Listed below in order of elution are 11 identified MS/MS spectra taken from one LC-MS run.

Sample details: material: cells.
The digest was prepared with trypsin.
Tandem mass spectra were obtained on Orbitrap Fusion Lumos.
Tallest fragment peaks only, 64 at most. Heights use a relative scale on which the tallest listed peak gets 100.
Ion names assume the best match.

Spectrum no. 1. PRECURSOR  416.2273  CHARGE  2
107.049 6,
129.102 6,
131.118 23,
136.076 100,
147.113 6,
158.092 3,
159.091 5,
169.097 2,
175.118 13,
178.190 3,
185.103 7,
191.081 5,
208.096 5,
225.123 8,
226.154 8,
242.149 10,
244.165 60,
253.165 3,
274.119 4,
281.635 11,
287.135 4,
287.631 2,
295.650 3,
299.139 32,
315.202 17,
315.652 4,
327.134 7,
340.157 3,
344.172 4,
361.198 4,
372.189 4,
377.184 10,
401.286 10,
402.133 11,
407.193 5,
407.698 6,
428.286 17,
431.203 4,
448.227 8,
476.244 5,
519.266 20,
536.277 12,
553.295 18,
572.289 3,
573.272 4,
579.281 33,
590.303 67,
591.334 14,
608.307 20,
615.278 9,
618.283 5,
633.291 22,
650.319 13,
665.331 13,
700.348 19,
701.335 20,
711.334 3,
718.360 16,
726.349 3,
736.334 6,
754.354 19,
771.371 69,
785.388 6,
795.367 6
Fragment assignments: 175.118 [y1], 361.198 [y2], 448.227 [y3], 519.266 [y4], 590.303 [y5], 718.360 [y6], 242.149 [b2], 158.092 [y1-NH3], 344.172 [y2-NH3], 431.203 [y3-NH3], 572.289 [y5-H2O], 573.272 [y5-NH3], 700.348 [y6-H2O], 701.335 [y6-NH3], 225.123 [b2-NH3], 159.091 [Imm-W]
Possible sequences:
1. LQAASWR, confident
Formula: C37H58N12O10 | Matched intensity: 24% | Cleavages seen: 6 of 6 | Residues whose order the peaks leave open: none

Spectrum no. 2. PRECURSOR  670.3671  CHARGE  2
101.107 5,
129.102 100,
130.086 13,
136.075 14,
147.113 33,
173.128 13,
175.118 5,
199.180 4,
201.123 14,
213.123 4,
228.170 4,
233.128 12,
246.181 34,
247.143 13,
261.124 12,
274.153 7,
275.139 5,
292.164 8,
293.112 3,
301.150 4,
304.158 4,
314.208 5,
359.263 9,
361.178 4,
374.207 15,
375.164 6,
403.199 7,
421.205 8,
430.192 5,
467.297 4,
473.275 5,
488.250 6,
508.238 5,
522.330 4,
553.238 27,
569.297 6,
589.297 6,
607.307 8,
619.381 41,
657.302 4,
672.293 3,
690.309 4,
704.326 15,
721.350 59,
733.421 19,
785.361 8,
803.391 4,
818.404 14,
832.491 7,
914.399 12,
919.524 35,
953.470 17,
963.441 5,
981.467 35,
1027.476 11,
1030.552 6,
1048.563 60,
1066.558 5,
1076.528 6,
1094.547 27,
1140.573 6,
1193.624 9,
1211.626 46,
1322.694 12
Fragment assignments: 147.113 [y1], 246.181 [y2], 359.263 [y3], 522.330 [y4], 619.381 [y5], 733.421 [y6], 832.491 [y7], 919.524 [y8], 1048.563 [y9], 1211.626 [y10], 292.164 [b2], 421.205 [b3], 508.238 [b4], 607.307 [b5], 304.158 [b5^2+], 721.350 [b6], 361.178 [b6^2+], 818.404 [b7], 981.467 [b8], 1094.547 [b9], 1193.624 [b10], 129.102 [y1-H2O], 130.086 [y1-NH3], 228.170 [y2-H2O], 1030.552 [y9-H2O], 274.153 [b2-H2O], 275.139 [b2-NH3], 403.199 [b3-H2O], 589.297 [b5-H2O], 704.326 [b6-NH3], 1076.528 [b9-H2O], 101.107 [a1], 953.470 [a8], 1066.558 [a9], 233.128 [internal PY-CO], 261.124 [internal PY], 293.112 [internal YE], 301.150 [internal SVN], 374.207 [internal PYI], 375.164 [internal NPY], 430.192 [internal ESVN], 473.275 [internal PYIV], 488.250 [internal NPYI], 136.075 [Imm-Y]
Possible sequences:
1. KYESVNPYIVK, confident
Formula: C63H98N14O18 | Matched intensity: 82% | Cleavages seen: 10 of 10 | Residues whose order the peaks leave open: none

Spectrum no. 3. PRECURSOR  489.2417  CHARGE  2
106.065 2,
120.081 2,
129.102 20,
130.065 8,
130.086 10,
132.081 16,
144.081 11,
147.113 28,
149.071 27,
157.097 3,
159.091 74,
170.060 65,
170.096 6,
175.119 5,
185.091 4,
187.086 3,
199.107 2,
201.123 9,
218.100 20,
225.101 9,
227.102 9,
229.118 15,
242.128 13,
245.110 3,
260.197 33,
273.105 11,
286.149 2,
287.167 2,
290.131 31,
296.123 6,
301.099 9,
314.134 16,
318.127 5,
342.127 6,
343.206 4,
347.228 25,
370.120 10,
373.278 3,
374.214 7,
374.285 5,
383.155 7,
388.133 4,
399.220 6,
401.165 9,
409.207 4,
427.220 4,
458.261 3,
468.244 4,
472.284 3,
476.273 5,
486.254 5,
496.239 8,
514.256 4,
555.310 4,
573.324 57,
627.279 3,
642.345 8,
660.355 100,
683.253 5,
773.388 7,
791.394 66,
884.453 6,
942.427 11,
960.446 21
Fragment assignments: 147.113 [y1], 260.197 [y2], 347.228 [y3], 476.273 [y4], 573.324 [y5], 287.167 [y5^2+], 660.355 [y6], 791.394 [y7], 318.127 [b2], 129.102 [y1-H2O], 130.086 [y1-NH3], 458.261 [y4-H2O], 555.310 [y5-H2O], 642.345 [y6-H2O], 773.388 [y7-H2O], 290.131 [a2], 157.097 [internal SP-CO], 185.091 [internal SP], 199.107 [internal PE-CO], 201.123 [internal SL], 227.102 [internal PE], 296.123 [internal SPE-H2O], 314.134 [internal SPE], 401.165 [internal SPES], 427.220 [internal PESL], 159.091 [Imm-W]
Possible sequences:
1. WMSPESLK, confident
Formula: C44H68N10O13S | Matched intensity: 60% | Cleavages seen: 7 of 7 | Residues whose order the peaks leave open: none

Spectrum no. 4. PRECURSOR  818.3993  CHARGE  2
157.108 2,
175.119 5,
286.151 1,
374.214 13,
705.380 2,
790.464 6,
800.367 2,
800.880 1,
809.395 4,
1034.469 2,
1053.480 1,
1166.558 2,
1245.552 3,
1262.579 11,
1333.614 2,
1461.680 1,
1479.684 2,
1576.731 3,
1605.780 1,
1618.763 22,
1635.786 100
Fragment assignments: 175.119 [y1], 374.214 [y3], 1053.480 [y9], 1166.558 [y10], 1479.684 [y13], 800.367 [b7], 1034.469 [b9], 1262.579 [b11], 1333.614 [b12], 1461.680 [b13], 157.108 [y1-H2O], 286.151 [y2-NH3], 1245.552 [b11-NH3], 809.395 [precursor-H2O^2+], 1635.786 [precursor]
Possible sequences:
1. RPSELGC[+57.0215]FSLDAQR, confident
Formula: C68H110N22O23S | Matched intensity: 81% | Cleavages seen: 8 of 13 | Residues whose order the peaks leave open: P2-E4, G6-C7, F8-S9, L10-D11

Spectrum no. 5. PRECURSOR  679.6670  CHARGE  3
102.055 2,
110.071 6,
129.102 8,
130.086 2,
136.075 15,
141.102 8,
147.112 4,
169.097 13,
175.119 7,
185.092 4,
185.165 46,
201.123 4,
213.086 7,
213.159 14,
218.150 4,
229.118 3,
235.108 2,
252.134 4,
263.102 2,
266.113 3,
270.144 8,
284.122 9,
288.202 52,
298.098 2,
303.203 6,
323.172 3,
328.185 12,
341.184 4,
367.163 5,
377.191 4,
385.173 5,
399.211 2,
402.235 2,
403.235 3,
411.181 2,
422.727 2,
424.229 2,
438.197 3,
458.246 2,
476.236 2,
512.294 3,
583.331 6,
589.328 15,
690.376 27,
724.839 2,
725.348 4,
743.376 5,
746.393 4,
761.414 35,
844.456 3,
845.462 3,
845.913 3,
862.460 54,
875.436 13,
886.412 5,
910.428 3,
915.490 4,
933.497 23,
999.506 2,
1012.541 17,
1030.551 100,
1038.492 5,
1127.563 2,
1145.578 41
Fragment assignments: 147.112 [y1], 218.150 [y2], 476.236 [y4], 589.328 [y5], 886.412 [y7], 999.506 [y8], 399.211 [b3], 512.294 [b4], 583.331 [b5], 746.393 [b6], 875.436 [b7], 1038.492 [b8], 724.839 [b11^2+], 845.913 [b13^2+], 910.428 [b14^2+], 129.102 [y1-H2O], 130.086 [y1-NH3], 201.123 [y2-NH3], 102.055 [Imm-E], 110.071 [Imm-H], 136.075 [Imm-Y]
Possible sequences:
1. RQNIAYEYLC[+57.0215]HLEEAK, confident
Formula: C89H137N25O28S | Matched intensity: 17% | Cleavages seen: 12 of 15 | Residues whose order the peaks leave open: R1-N3, C10-H11

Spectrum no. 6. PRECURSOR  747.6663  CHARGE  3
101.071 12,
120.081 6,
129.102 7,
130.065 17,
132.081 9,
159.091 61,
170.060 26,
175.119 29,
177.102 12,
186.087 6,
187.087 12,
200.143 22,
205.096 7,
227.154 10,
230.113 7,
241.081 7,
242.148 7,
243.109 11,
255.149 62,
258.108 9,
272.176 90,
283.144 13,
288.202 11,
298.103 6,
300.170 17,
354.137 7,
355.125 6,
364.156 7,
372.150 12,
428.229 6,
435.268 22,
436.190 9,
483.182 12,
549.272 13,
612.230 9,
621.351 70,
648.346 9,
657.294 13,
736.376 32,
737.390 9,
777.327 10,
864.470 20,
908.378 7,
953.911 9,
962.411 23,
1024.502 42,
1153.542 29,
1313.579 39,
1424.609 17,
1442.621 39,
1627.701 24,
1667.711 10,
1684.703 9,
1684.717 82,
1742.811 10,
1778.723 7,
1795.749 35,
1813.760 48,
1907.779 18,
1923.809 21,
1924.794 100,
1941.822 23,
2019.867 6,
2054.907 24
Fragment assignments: 175.119 [y1], 288.202 [y2], 435.268 [y3], 621.351 [y4], 736.376 [y5], 864.470 [y6], 1024.502 [y7], 1153.542 [y8], 1313.579 [y9], 657.294 [y9^2+], 1442.621 [y10], 1627.701 [y12], 1684.717 [y13], 1813.760 [y14], 1941.822 [y15], 2054.907 [y16], 300.170 [b2], 428.229 [b3], 1424.609 [y10-H2O], 777.327 [y11-NH3^2+], 1795.749 [y14-H2O], 1923.809 [y15-H2O], 1924.794 [y15-NH3], 962.411 [y15-H2O^2+], 272.176 [a2], 186.087 [internal GQ], 230.113 [internal QE-CO], 242.148 [internal LQ], 243.109 [internal GGQ], 258.108 [internal QE], 372.150 [internal QEGG], 101.071 [Imm-Q], 120.081 [Imm-F], 159.091 [Imm-W]
Possible sequences:
1. WLQEGGQEC[+57.0215]EC[+57.0215]KDWFLR, confident
Formula: C98H141N27O30S2 | Matched intensity: 73% | Cleavages seen: 15 of 16 | Residues whose order the peaks leave open: G6-Q7

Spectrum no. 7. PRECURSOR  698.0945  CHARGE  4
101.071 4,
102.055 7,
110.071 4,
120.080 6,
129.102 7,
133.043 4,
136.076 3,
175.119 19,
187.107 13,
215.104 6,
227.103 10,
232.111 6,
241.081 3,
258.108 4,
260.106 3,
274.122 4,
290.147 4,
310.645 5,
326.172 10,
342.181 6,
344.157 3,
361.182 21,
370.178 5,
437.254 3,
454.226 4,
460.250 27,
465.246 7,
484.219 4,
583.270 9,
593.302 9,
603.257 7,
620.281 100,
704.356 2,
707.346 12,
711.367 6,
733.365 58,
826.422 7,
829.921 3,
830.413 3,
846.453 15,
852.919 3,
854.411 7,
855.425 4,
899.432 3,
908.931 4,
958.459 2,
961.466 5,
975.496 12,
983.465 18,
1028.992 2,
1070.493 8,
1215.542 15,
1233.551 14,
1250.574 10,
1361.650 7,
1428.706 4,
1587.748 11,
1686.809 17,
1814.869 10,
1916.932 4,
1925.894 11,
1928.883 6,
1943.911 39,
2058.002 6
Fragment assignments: 175.119 [y1], 290.147 [y2], 361.182 [y3], 460.250 [y4], 620.281 [y5], 310.645 [y5^2+], 733.365 [y6], 846.453 [y7], 975.496 [y8], 1428.706 [y12], 215.104 [b2], 465.246 [b4], 593.302 [b5], 707.346 [b6], 854.411 [b7], 983.465 [b8], 1070.493 [b9], 1233.551 [b10], 1361.650 [b11], 1587.748 [b13], 1686.809 [b14], 1814.869 [b15], 1943.911 [b16], 1028.992 [b17^2+], 344.157 [y3-NH3], 603.257 [y5-NH3], 958.459 [y8-NH3], 1215.542 [b10-H2O], 899.432 [b15-NH3^2+], 1925.894 [b16-H2O], 187.107 [a2], 437.254 [a4], 826.422 [a7], 227.103 [internal PE], 232.111 [internal C[+57.0215]V-CO], 258.108 [internal QE], 260.106 [internal C[+57.0215]V], 274.122 [internal IC[+57.0215]], 326.172 [internal PEV], 454.226 [internal PEVQ], 583.270 [internal PEVQE], 101.071 [Imm-Q], 102.055 [Imm-E], 110.071 [Imm-H], 120.080 [Imm-F], 133.043 [Imm-C(cam)], 136.076 [Imm-Y]
Possible sequences:
1. DVLHQNFESYKPEVQELIC[+57.0215]VADR, confident
Formula: C122H189N33O40S | Matched intensity: 88% | Cleavages seen: 19 of 22 | Residues whose order the peaks leave open: D1-V2, L3-H4, P12-E13

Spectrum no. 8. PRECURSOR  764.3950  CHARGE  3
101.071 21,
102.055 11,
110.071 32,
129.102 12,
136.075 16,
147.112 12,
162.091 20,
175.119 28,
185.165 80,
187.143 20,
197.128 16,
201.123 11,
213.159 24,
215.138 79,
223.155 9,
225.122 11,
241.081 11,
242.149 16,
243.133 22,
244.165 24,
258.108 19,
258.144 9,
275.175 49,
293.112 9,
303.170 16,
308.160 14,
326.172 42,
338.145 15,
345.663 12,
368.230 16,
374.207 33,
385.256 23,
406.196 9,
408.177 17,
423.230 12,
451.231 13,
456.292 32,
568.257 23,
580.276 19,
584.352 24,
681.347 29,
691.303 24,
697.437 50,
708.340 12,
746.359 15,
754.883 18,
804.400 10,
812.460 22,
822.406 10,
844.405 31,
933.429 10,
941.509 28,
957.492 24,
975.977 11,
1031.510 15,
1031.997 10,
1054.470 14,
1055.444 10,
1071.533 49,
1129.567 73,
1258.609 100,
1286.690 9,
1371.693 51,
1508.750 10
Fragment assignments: 175.119 [y1], 385.256 [y3], 456.292 [y4], 584.352 [y5], 697.437 [y6], 812.460 [y7], 941.509 [y8], 1129.567 [y10], 1258.609 [y11], 1371.693 [y12], 1508.750 [y13], 754.883 [y13^2+], 975.977 [y17^2+], 213.159 [b2], 368.230 [y3-NH3], 746.359 [y13-NH3^2+], 185.165 [a2], 215.138 [internal EI-CO], 225.122 [internal EI-H2O], 242.149 [internal LQ], 243.133 [internal EI], 258.108 [internal QE], 338.145 [internal EAH], 451.231 [internal IEAH], 101.071 [Imm-Q], 102.055 [Imm-E], 110.071 [Imm-H]
Possible sequences:
1. VLQEIEAHIEGMEDLQAPLR, confident
Formula: C99H163N27O33S | Matched intensity: 56% | Cleavages seen: 13 of 19 | Residues whose order the peaks leave open: V1-L2, E4-A7, G11-M12, P18-L19

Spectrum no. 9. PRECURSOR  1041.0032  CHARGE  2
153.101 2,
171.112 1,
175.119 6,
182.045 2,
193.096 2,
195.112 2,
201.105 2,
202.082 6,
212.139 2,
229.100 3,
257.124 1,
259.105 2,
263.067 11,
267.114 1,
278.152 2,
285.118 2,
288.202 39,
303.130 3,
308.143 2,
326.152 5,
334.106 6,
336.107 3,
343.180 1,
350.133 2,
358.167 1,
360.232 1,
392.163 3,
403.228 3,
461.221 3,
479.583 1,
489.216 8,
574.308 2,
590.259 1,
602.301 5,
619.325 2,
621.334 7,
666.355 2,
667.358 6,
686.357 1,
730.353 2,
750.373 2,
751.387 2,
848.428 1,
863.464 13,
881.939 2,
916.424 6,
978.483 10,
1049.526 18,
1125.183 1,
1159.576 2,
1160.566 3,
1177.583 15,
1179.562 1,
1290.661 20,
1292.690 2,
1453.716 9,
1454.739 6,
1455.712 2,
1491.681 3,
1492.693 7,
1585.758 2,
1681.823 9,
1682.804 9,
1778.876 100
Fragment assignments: 175.119 [y1], 288.202 [y2], 403.228 [y3], 621.334 [y5], 750.373 [y6], 863.464 [y7], 978.483 [y8], 1049.526 [y9], 1177.583 [y10], 1290.661 [y11], 1453.716 [y12], 1681.823 [y14], 1778.876 [y15], 202.082 [b2], 303.130 [b3], 1159.576 [y10-H2O], 1160.566 [y10-NH3], 285.118 [b3-H2O], 195.112 [internal PP], 201.105 [internal PM-CO], 229.100 [internal PM], 326.152 [internal PPM], 392.163 [internal PMY], 489.216 [internal PPMY], 602.301 [internal PPMYL], 730.353 [internal PPMYLQ]
Possible sequences:
1. SNTPPMYLQADIEAFDIR, confident
Formula: C92H141N23O30S | Matched intensity: 74% | Cleavages seen: 14 of 17 | Residues whose order the peaks leave open: S1-N2, P5-M6, A14-F15

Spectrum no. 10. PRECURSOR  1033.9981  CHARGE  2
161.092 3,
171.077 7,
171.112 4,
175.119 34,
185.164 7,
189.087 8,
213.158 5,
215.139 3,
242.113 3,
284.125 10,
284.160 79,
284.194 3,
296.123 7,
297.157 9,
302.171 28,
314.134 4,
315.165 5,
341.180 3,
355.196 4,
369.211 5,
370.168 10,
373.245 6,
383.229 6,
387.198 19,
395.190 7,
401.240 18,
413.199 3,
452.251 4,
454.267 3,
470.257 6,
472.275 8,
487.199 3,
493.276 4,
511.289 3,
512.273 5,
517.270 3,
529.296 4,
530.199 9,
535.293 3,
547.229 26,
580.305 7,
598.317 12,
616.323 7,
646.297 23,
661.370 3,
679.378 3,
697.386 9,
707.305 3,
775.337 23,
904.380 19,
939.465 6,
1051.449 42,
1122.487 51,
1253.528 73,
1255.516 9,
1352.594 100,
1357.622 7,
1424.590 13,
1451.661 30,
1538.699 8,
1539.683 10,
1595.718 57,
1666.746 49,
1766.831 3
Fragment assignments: 175.119 [y1], 387.198 [y3], 547.229 [y4], 646.297 [y5], 775.337 [y6], 904.380 [y7], 1051.449 [y8], 1122.487 [y9], 1253.528 [y10], 1352.594 [y11], 1451.661 [y12], 1538.699 [y13], 1595.718 [y14], 1666.746 [y15], 189.087 [b2], 302.171 [b3], 401.240 [b4], 472.275 [b5], 529.296 [b6], 616.323 [b7], 370.168 [y3-NH3], 530.199 [y4-NH3], 171.077 [b2-H2O], 284.160 [b3-H2O], 383.229 [b4-H2O], 454.267 [b5-H2O], 511.289 [b6-H2O], 598.317 [b7-H2O], 697.386 [b8-H2O], 161.092 [a2], 373.245 [a4], 171.112 [internal VA], 185.164 [internal LV-CO], 213.158 [internal LV], 215.139 [internal TL], 315.165 [internal VAGS]
Possible sequences:
1. STLVAGSVVMAFEEVC[+57.0215]PDR, confident
Formula: C88H143N23O30S2 | Matched intensity: 84% | Cleavages seen: 16 of 18 | Residues whose order the peaks leave open: S1-T2, P17-D18

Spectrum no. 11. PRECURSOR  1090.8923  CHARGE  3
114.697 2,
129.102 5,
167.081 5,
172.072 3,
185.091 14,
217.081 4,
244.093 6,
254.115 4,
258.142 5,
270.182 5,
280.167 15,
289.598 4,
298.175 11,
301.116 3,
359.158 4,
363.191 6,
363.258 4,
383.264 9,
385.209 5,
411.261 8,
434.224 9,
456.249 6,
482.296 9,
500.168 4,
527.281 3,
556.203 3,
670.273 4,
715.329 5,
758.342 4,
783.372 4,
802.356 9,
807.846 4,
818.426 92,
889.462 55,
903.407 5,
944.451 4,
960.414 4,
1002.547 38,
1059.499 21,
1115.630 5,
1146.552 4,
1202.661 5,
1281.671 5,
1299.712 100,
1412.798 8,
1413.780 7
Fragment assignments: 363.191 [y3], 434.224 [y4], 818.426 [y8], 889.462 [y9], 1002.547 [y10], 1115.630 [y11], 1202.661 [y12], 1299.712 [y13], 1412.798 [y14], 359.158 [b3], 802.356 [b7], 903.407 [b8], 1059.499 [b10], 129.102 [y1-H2O], 258.142 [y2-H2O], 807.846 [b16-H2O^2+], 167.081 [internal PS-H2O], 172.072 [internal NG], 185.091 [internal PS], 217.081 [internal SE], 244.093 [internal DQ], 280.167 [internal LPS-H2O], 298.175 [internal LPS], 301.116 [internal ENG], 385.209 [internal PSSL], 411.261 [internal ILPS], 482.296 [internal PSIIA]
Possible sequences:
1. DKDQDSITGVSENGEGIILPSIIAPSSLASEK, fairly confident
Formula: C139H232N36O54 | Matched intensity: 84% | Cleavages seen: 13 of 31 | Residues whose order the peaks leave open: D1-D3, Q4-I7, G9-V10, S11-I18, P25-L28, S30-K32